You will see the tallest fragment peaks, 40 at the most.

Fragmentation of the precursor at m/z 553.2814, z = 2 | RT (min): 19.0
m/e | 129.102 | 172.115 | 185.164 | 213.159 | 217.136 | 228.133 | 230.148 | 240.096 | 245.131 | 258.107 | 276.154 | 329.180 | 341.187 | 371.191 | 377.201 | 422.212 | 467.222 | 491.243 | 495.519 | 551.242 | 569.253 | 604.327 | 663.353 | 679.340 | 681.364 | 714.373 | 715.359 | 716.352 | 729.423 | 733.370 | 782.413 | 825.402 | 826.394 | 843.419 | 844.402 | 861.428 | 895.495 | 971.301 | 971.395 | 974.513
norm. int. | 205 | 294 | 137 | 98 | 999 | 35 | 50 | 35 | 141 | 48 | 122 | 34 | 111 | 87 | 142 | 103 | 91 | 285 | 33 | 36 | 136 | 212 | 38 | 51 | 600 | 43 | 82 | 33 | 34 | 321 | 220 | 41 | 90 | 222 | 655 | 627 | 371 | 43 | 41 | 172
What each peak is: 217.136 is a2, 228.133 is int. LN, 230.148 is int. TK, 240.096 is int. QE-H2O, 245.131 is b2, 258.107 is int. QE, 276.154 is y2, 329.180 is int. LNT, 371.191 is int. IQE, 377.201 is y3, 422.212 is y7-H2O²⁺, 491.243 is y4, 604.327 is y5, 715.359 is y6-H2O, 733.370 is y6, 843.419 is y7-H2O, 844.402 is y7-NH3, 861.428 is y7, 974.513 is y8
Top hit: MIQELNTKE (confident, 99%)
Molecular formula: C46H80N12O17S
Calculated monoisotopic mass: 1104.5485 Da
From protein: histidine--tRNA ligase (SS50377_13094, V6LQI7)
Location: 803-811
Neutral mass: 1104.548 Da
Order not shown by the fragments: K8-E9

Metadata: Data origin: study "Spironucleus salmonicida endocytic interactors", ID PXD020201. Source species: Spironucleus salmonicida. Conditions of this sample: extract: native anti-HA co-immunoprecipitation eluate. The digest was prepared with trypsin. The instrument was Orbitrap Fusion Lumos.